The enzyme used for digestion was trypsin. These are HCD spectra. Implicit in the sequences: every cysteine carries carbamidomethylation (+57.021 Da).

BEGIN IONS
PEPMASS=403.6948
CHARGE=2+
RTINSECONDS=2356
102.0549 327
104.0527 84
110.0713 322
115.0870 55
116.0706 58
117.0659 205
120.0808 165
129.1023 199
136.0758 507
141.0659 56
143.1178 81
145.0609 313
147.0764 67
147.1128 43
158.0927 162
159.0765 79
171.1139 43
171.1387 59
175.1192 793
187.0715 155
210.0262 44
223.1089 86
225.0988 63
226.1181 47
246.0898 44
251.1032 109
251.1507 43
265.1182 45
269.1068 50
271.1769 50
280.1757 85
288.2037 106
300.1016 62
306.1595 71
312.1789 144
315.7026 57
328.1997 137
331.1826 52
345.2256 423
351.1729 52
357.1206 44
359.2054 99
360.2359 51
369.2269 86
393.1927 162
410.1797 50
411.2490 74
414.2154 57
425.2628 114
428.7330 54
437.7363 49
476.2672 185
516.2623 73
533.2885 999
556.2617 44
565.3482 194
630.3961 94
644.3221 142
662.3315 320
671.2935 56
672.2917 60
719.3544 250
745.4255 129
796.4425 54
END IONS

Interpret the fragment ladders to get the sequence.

The precursor ion at m/z 403.6948 carries charge 2+, so its neutral mass is 805.375 Da.

Starting from water plus a proton (19.018), the y series reads from the C-terminus:
y1 175.1192: +156.1014 = R
y2 288.2037: +113.0845 = L/I
y3 345.2256: +57.0219 = G
y4 476.2672: +131.0416 = M
y5 533.2885: +57.0213 = G
y6 662.3315: +129.0430 = E
y7 719.3544: +57.0229 = G
From the last y ion to the whole peptide (MH+): 87.03 = S

Peptide matched to the spectrum: SGEGMGIR, computed mass 805.375 Da. The masses do not tell L from I, so that choice is not read from the ladders.

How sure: almost certain, 99%
Fragment ions: {"y1": 175.1192, "y2": 288.2037, "y3": 345.2256, "y4": 476.2672, "y5": 533.2885, "y6": 662.3315, "y7": 719.3544, "b2": 145.0609, "y1-NH3": 158.0927, "y2-NH3": 271.1769, "y3-NH3": 328.1997, "y5-NH3": 516.2623, "y6-H2O": 644.3221, "y7-H2O²⁺": 351.1729, "a2": 117.0659, "GI-CO internal": 143.1178, "GE-CO internal": 159.0765, "GI internal": 171.1139, "GE internal": 187.0715, "GMG internal": 246.0898, "imm. E": 102.0549, "imm. M": 104.0527}